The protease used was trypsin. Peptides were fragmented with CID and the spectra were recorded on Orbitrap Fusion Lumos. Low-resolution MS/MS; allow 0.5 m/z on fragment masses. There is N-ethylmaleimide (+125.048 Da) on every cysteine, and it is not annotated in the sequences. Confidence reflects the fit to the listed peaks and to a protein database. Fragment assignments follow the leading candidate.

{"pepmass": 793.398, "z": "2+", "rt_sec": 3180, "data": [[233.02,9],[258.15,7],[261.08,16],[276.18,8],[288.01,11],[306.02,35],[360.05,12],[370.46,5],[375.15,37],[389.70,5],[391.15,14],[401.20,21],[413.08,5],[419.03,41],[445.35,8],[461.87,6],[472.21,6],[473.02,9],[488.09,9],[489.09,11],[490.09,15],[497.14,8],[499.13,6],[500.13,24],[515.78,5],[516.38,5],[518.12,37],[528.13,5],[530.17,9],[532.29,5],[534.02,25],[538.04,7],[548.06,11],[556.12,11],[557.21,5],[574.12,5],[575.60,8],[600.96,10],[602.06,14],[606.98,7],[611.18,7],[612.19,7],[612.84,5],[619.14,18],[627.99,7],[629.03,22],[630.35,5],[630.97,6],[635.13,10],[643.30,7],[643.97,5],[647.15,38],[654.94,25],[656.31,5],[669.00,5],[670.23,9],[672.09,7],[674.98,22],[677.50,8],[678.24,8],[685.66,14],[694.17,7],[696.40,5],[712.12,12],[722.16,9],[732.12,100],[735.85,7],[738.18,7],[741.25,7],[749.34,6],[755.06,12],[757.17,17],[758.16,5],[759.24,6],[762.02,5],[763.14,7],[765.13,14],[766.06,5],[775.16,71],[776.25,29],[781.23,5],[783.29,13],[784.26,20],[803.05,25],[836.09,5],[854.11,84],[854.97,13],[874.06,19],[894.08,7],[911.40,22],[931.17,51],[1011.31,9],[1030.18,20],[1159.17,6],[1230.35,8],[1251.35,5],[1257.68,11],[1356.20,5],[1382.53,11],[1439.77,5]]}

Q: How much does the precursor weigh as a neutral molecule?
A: 1584.781 Da; that is (m/z − 1.00728) times 2.

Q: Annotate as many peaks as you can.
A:
- 528.13: a5
- 538.04: b5-H2O
- 556.12: b5
- 557.21: b5 isotope
- 654.94: b6
- 672.09: y14++
- 674.98: y6
- 694.17: b7-H2O
- 712.12: b7
- 732.12: y7
- 765.13: b8-H2O
- 766.06: b8-H2O isotope
- 783.29: b8
- 784.26: precursor-H2O++
- 803.05: y8
- 836.09: b9-H2O
- 854.11: b9
- 854.97: b9 isotope
- 874.06: y9
- 911.40: b10
- 931.17: y10
- 1030.18: y11
- 1159.17: y12
- 1230.35: y13
- 1251.35: b13
- 1382.53: b14

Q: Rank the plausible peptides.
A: EIIAEVGAAGPQDMGK
Confidence: 99%

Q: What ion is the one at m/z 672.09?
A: m/z 672.09 is labelled y14++, which refers to the last 14 residues (IAEVGAAGPQDMGK), charge 2+.

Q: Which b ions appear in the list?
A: b5, b6, b7, b8, b9, b10, b13 and b14.

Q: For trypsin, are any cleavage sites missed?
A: Zero missed sites.